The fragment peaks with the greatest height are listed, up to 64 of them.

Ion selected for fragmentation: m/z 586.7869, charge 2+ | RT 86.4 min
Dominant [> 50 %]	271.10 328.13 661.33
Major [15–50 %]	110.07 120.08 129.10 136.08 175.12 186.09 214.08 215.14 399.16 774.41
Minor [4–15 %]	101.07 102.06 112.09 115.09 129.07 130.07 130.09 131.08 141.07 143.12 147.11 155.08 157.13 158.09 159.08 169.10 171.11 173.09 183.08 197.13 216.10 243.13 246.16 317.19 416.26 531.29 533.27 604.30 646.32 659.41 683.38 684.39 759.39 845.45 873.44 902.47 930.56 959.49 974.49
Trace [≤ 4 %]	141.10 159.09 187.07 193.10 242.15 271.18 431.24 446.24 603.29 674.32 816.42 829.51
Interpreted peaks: y1 at 175.12, y2 at 246.16, y3 at 317.19, y4 at 446.24, y5 at 533.27, y6 at 604.30, y7 at 661.33, y8 at 774.41, y9 at 845.45, y10 at 902.47, y11 at 959.49, b3 at 214.08, b4 at 271.10, b5 at 328.13, b6 at 399.16, y1-NH3 at 158.09, a3 at 186.09, int. GA-CO at 101.07, int. GA at 129.07, int. AS-CO at 131.08, int. AS-H2O at 141.07, int. IG-CO at 143.12, int. AS at 159.08, int. IG at 171.11, int. GAS at 216.10, int. GAI at 242.15, imm E at 102.06, imm R-NH3 at 112.09
Possible identities:
1) (fo)-GGAGGAIGASEAAR, probability 0.90
Monoisotopic mass: 1171.5582 Da
Mass error: +0.9 ppm
Explained intensity: 65%
Backbone bonds with an ion: 11 of 13
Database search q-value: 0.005
Source protein: Tripartite tricarboxylate transporter family receptor (L490_3873, A0ABR4RAC9)
Organism: Bordetella bronchiseptica
Order not fixed by the main ion series: G1-A3

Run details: Species sampled: Bordetella bronchiseptica. Sample details: material: cells; medium: Stainer-Scholte medium. Proteins were proteolysed with trypsin. Spectrometer: Q Exactive.